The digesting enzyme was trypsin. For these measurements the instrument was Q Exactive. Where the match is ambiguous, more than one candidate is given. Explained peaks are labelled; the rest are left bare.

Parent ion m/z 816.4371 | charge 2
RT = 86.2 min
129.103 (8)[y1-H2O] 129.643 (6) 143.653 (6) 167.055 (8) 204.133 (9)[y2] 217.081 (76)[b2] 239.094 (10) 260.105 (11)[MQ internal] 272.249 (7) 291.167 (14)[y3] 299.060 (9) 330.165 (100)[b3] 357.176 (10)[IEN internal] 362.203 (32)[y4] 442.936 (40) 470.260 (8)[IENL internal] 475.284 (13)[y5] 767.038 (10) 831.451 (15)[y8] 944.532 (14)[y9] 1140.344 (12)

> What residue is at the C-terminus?
Lysine (K)

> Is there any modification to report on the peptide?
No, none.

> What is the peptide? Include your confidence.
TDLVMQIENLIASGK
Match probability: 0.99

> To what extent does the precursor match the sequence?
m/z calculated: 816.4373. Resulting error: -0.2 ppm.

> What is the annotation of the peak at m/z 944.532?
m/z: 944.532 | Ion: y9 | Description: the last 9 residues (IENLIASGK), charge 1+

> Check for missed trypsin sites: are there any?
None were missed.

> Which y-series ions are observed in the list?
y2, y3, y4, y5, y8 and y9.